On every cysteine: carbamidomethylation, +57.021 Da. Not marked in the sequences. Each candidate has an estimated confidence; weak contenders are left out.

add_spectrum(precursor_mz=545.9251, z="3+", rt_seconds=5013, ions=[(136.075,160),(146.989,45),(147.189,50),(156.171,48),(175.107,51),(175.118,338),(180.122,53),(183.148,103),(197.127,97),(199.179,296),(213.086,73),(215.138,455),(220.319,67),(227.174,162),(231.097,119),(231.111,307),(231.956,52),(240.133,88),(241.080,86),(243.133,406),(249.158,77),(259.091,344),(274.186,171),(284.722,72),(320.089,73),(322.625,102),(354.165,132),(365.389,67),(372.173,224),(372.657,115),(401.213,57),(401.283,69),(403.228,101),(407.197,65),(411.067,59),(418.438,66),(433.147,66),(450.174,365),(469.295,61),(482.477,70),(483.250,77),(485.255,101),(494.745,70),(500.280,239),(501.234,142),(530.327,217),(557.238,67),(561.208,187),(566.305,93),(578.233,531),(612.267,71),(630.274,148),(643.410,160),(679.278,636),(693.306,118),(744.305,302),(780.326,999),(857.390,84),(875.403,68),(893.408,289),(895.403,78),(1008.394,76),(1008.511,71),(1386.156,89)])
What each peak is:
* 175.118 = y1+
* 450.174 = y3+
* 578.233 = y4+
* 679.278 = y5+
* 780.326 = y6+
* 893.408 = y7+
* 501.234 = b4+
* 630.274 = b5+
* 433.147 = y3-NH3+
* 561.208 = y4-NH3+
* 875.403 = y7-H2O+
* 494.745 = y8-H2O++
* 612.267 = b5-H2O+
* 231.111 = a2+
* 197.127 = int. LT-H2O
* 199.179 = int. LL-CO
* 215.138 = int. LT
* 227.174 = int. LL
* 231.097 = int. EE-CO
* 241.080 = int. EE-H2O
* 243.133 = int. LE
* 259.091 = int. EE
* 354.165 = int. LEE-H2O
* 372.173 = int. LEE
* 485.255 = int. LEEL
Best hit: (-17.03)-QFLEELLTTQCDR
Confidence: 99%
Intensity explained: 64%
Measured neutral mass: 1634.753 Da
Residues the ladder does not order: Q1-E4, C11-D12

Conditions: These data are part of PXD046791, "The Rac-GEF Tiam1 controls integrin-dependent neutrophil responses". The sample material stems from Mus musculus. Recorded for this sample: material: neutrophils; treatment: fMLP; bait GST-Rac1-G15A; extract: GST-Rac1-G15A pull-down, high-pH reversed-phase fractions. Cleavage enzyme: trypsin. These are HCD spectra acquired on Orbitrap Fusion Lumos.